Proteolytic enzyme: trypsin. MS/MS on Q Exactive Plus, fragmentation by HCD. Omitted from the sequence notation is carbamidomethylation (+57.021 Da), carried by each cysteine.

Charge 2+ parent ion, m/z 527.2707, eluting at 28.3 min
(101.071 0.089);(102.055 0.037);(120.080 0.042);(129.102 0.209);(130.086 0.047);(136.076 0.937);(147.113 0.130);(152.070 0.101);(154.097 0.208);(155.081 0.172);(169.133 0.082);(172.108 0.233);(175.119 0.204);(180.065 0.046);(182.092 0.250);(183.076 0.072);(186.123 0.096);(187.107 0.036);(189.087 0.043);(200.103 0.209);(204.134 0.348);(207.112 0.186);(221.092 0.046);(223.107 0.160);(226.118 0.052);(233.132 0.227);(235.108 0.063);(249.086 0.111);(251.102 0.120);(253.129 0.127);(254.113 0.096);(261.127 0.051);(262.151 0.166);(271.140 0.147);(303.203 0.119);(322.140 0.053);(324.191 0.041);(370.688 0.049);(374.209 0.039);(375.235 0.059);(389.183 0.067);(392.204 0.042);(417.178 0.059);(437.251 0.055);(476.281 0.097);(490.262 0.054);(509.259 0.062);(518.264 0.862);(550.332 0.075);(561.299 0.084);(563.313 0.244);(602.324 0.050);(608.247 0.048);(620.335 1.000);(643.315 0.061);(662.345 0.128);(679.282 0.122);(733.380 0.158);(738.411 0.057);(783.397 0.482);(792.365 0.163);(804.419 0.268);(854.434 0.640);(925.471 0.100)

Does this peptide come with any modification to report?
None to report.

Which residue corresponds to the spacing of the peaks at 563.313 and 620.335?
The gap comes to 57.022. The residue that fits is glycine (G), residue mass 57.021.

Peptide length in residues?
Residue count: 10.

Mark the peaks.
mz,ion
101.071,a1
136.076,immonium Y
172.108,a2
175.119,y1
182.092,b2-H2O
183.076,b2-NH3
189.087,internal ST
200.103,b2
207.112,internal AY-CO
221.092,internal YG
235.108,internal AY
253.129,b3-H2O
254.113,b3-NH3
262.151,y2
271.140,b3
375.235,y3
392.204,y7++
417.178,b4-NH3
476.281,y4
518.264,p-H2O++
563.313,y5
602.324,y6-H2O
620.335,y6
783.397,y7
854.434,y8
925.471,y9

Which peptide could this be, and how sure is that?
QAAYGSTLSR, high, 99%

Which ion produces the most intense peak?
The m/z 620.335 peak is y6, meaning the last 6 residues (GSTLSR), charge 1+.